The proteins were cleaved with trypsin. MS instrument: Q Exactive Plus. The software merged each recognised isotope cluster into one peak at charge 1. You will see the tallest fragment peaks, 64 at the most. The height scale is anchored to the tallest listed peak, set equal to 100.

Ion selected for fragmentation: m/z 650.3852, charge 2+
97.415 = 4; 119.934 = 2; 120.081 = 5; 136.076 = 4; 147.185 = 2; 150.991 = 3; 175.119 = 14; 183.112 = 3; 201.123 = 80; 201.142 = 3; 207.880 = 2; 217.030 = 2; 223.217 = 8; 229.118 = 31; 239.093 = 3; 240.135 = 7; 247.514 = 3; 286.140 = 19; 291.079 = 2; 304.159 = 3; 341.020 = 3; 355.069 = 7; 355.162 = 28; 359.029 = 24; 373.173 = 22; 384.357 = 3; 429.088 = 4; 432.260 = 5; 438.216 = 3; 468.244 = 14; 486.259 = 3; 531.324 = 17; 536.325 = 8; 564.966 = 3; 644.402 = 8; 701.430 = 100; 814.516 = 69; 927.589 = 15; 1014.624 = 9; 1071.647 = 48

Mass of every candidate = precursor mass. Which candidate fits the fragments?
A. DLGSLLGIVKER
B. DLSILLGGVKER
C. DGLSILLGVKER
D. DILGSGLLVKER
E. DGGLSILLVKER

A, sequence DLGSLLGIVKER.

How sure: very high
What each peak is: 175.119: y1+, 201.123: a2+, 229.118: b2+, 286.140: b3+, 304.159: y2+, 355.162: b4-H2O+, 373.173: b4+, 432.260: y3+, 468.244: b5-H2O+, 486.259: b5+, 531.324: y4+, 536.325: y10++, 644.402: y5+, 701.430: y6+, 814.516: y7+, 927.589: y8+, 1014.624: y9+, 1071.647: y10+